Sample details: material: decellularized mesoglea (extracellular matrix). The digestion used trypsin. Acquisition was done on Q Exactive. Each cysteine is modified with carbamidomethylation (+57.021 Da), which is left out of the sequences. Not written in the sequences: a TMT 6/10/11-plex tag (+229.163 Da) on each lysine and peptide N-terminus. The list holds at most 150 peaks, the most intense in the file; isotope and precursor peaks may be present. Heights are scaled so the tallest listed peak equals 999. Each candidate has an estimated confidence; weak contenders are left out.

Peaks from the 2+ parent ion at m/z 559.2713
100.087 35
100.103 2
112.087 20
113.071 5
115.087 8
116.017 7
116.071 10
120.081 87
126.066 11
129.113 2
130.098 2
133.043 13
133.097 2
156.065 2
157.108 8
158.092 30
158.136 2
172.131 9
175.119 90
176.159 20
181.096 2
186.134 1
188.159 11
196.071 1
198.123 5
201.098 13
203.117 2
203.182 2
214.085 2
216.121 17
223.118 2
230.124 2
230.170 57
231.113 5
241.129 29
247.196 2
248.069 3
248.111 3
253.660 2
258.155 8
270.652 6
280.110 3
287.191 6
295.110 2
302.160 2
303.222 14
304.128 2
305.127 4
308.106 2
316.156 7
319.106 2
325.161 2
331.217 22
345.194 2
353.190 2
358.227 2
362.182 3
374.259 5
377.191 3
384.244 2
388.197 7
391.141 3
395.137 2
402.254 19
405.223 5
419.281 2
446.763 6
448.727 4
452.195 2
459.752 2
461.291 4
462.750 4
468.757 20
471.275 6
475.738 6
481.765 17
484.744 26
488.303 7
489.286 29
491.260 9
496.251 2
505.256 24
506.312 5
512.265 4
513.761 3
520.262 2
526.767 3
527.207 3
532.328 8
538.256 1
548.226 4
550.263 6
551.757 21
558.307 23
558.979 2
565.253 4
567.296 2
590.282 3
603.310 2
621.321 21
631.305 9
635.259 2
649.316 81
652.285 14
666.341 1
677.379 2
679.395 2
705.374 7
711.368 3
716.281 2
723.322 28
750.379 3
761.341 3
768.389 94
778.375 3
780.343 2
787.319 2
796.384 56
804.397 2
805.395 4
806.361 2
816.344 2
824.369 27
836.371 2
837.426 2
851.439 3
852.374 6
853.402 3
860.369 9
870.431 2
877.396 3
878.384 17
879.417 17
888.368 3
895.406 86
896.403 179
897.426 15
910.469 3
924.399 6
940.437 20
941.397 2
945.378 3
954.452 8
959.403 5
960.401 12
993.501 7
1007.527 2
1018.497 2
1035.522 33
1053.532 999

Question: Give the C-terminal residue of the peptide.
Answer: That is arginine (R).

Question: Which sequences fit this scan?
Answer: TASCFM(+15.99)R
Match probability: 0.99

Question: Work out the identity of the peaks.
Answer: a5 = 768.389 | y1 = 175.119 | immonium F = 120.081 | b4 = 649.316 | whole tag = 230.170 | b5 = 796.384 | y1-NH3 = 158.092 | b3 = 489.286 | y6-CH4SO = 723.322 | b1 = 331.217 | a4 = 621.321 | immonium R-NH3 = 112.087 | b2 = 402.254 | b6-CH4SO = 879.417 | a1 = 303.222 | y5-CH4SO = 652.285 | immonium C(cam) = 133.043 | b4-H2O = 631.305 | y2-CH4SO = 258.155 | y1-H2O = 157.108 | precursor-H2O^2 = 550.263 | b3-H2O = 471.275 | y3-CH4SO = 405.223 | a2 = 374.259 | y2-NH3 = 305.127 | y4-CH4SO = 565.253 | a3 = 461.291 | b5-H2O = 778.375 | immonium R = 129.113 | y6 = 787.319 | y3-NH3 = 452.195 | b2-H2O = 384.244 | y5 = 716.281

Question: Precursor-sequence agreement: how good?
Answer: m/z calculated: 559.2702. Resulting error: +1.9 ppm.

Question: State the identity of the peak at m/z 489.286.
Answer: The identity of the m/z 489.286 peak is b3: the first 3 residues (TAS), charge 1+.